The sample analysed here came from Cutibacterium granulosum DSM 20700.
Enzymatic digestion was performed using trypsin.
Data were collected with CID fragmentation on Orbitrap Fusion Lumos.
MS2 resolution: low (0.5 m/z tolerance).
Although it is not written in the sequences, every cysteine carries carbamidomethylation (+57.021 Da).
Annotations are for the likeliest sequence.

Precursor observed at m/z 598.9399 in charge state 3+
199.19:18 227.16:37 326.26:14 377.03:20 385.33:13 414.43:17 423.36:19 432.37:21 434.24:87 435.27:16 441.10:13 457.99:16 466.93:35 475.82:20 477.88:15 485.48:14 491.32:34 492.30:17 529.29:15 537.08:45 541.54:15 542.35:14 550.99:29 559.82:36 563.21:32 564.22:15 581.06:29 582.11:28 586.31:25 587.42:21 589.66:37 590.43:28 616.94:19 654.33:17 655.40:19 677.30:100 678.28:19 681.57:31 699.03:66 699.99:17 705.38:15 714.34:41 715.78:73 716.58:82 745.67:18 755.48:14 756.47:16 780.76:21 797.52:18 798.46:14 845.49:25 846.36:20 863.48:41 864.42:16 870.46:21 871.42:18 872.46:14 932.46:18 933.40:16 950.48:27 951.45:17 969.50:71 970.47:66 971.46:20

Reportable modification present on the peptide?
Nope.

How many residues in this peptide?
Its length is 16 residues.

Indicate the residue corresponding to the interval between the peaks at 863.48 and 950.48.
A residue mass of 87.03, that of serine (S), matches the observed gap of 87.00.

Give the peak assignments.
y4 = 434.24, y5 = 563.21, y6 = 677.30, y7 = 863.48, y7++ = 432.37, y8 = 950.48, y8++ = 475.82, y9++ = 541.54, b5 = 529.29, b6 = 586.31, b7 = 714.34, b8 = 845.49, b8++ = 423.36, b9 = 932.46, b9++ = 466.93, b10++ = 559.82, b11++ = 616.94, b12++ = 681.57, b14++ = 745.67, y4 isotope = 435.27, y5 isotope = 564.22, y6 isotope = 678.28, y7 isotope = 864.42, y8 isotope = 951.45

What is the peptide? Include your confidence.
  DRGLSGQMSWNEGAMR, 99%

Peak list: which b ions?
b5, b6, b7, b8, b9, b10, b11, b12 and b14.

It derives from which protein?
Amine oxidase (H641_05123, U1FBD3), residues 306 to 321.

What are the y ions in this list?
y4, y5, y6, y7, y8 and y9.